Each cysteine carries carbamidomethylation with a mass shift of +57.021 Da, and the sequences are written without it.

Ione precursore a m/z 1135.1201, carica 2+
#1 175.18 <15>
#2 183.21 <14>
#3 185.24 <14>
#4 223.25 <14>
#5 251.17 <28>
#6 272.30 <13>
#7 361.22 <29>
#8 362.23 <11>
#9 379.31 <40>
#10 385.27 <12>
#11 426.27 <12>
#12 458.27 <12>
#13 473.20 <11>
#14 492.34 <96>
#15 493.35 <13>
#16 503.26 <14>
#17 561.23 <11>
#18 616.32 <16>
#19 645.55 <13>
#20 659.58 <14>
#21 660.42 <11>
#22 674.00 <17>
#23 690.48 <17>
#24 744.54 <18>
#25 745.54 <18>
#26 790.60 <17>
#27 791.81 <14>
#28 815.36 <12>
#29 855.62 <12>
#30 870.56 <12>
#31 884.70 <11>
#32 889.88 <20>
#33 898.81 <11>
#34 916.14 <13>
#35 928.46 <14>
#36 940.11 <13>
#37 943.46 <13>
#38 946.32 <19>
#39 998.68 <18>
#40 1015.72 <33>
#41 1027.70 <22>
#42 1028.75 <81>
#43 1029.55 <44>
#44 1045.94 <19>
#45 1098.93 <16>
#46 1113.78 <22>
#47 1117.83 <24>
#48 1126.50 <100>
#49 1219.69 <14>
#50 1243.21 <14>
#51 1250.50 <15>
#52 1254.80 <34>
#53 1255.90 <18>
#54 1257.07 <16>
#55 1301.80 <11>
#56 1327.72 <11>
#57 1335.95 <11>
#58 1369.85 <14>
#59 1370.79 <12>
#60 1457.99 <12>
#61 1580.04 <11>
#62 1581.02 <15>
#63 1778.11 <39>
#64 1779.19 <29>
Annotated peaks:
175.18	y1
503.26	y4
645.55	y6
744.54	y7
1027.70	y10
1254.80	y12
1369.85	y13
1580.04	y15
790.60	y15++
1778.11	y17
946.32	y18++
251.17	b2
379.31	b3
492.34	b4
690.48	b6
1015.72	b9
272.30	y2-NH3
385.27	y3-NH3
361.22	b3-H2O
998.68	b9-NH3
223.25	a2
1126.50	prec-H2O++
493.35	b4 isotope
1255.90	y12 isotope
1370.79	y13 isotope
1779.19	y17 isotope
Assignment: HLQLPTPIDINPADVAATLNR (99%)
PTMs: none
Chemical formula: C100H165N29O31
Precursor mass error: +1.3 ppm
Cleavages seen: 11 of 20
Neutral mass: 2268.226 Da

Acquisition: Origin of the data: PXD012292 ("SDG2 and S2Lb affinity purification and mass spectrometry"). The sample derives from Arabidopsis thaliana. Anti-GFP or anti-MYC trap immunoprecipitation from 10-day-old seedlings in modified RIPA buffer; single SDS-PAGE gel slice, in-gel trypsin/LysC digestion; nanoLC C18 100-min gradient on Orbitrap Fusion, HCD MS/MS in ion trap. Experimental condition: material: seedlings; time: 10 days old. The proteins underwent trypsin digestion. Run on Orbitrap Fusion. Fragments were measured at unit resolution, so match them within 0.5 m/z.